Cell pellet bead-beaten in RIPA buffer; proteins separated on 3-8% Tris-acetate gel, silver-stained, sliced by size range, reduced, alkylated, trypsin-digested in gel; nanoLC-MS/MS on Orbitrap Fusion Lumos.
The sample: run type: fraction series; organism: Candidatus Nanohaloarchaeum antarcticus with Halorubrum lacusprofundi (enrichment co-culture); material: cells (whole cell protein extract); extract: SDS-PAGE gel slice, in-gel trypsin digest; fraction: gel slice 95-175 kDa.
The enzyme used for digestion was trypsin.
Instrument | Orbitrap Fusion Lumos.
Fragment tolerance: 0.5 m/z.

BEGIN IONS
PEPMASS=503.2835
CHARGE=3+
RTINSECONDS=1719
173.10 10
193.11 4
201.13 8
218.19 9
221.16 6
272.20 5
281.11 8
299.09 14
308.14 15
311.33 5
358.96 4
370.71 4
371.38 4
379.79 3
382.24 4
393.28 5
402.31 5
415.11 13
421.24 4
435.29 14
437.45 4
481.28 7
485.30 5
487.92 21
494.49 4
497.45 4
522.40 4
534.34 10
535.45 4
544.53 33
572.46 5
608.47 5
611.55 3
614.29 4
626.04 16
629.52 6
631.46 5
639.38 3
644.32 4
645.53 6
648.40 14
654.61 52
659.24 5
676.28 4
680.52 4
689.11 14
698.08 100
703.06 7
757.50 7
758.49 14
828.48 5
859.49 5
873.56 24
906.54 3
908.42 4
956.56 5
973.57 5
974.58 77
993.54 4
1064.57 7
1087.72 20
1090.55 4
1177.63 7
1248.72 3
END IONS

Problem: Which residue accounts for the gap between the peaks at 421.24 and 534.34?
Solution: A gap of 113.10 fits leucine or isoleucine (L/I), residue mass 113.08.

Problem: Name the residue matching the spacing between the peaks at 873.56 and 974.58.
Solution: The spacing of 101.02 matches threonine (T), whose residue mass is 101.05.

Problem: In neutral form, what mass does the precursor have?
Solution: M = (m/z − 1.00728) × 3 = 1506.829 Da.

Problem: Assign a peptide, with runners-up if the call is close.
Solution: LSGYITDEKVAIAK (almost certain)

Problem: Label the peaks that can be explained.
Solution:
218.19,y2 +AK
402.31,y4 +AI
629.52,y6 +KV
758.49,y7 +E
379.79,y7^2+
873.56,y8 +D
437.45,y8^2+
974.58,y9 +T
487.92,y9^2+
1087.72,y10 +I
544.53,y10^2+
626.04,y11^2+ +Y
654.61,y12^2+ +G
698.08,y13^2+ +S
201.13,b2 +LS
421.24,b4 +GY
534.34,b5 +I
1177.63,b11
611.55,y6-H2O
956.56,y9-H2O
689.11,y13-H2O^2+
173.10,a2
393.28,a4
535.45,b5 13C

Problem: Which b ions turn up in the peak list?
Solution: b2, b4, b5 and b11.